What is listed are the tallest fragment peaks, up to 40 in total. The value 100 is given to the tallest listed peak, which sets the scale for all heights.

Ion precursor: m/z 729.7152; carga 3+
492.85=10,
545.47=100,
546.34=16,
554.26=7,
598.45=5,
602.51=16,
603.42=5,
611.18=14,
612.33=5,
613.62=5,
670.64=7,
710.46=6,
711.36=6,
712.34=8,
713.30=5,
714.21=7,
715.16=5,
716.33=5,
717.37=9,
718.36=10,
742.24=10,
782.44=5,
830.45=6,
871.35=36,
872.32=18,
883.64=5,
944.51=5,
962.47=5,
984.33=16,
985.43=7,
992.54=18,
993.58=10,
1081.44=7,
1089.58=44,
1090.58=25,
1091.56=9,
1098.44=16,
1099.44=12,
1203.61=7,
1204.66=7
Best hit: [Delta:H(2)C(2)]-LGVEEGMELNPPIFDLFLK (0.35)
Precursor neutral mass: 2186.124 Da
Peaks accounted for:
492.85=10 [b9++],
545.47=100 [y9++],
546.34=16 [unknown],
554.26=7 [b5],
598.45=5 [b11++],
602.51=16 [y10++],
603.42=5 [unknown],
611.18=14 [b6],
612.33=5 [b6 isotope],
613.62=5 [unknown],
670.64=7 [unknown],
710.46=6 [unknown],
711.36=6 [unknown],
712.34=8 [unknown],
713.30=5 [unknown],
714.21=7 [unknown],
715.16=5 [unknown],
716.33=5 [unknown],
717.37=9 [unknown],
718.36=10 [unknown],
742.24=10 [b7],
782.44=5 [y6],
830.45=6 [unknown],
871.35=36 [b8],
872.32=18 [b8 isotope],
883.64=5 [unknown],
944.51=5 [unknown],
962.47=5 [unknown],
984.33=16 [b9],
985.43=7 [b9 isotope],
992.54=18 [y8],
993.58=10 [y8 isotope],
1081.44=7 [b10-NH3],
1089.58=44 [y9],
1090.58=25 [y9 isotope],
1091.56=9 [unknown],
1098.44=16 [b10],
1099.44=12 [b10 isotope],
1203.61=7 [y10],
1204.66=7 [unknown]

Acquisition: Protein digestion was performed with trypsin. Instrument used: LTQ Orbitrap Velos. The fragment scans are low resolution (about ±0.5 m/z).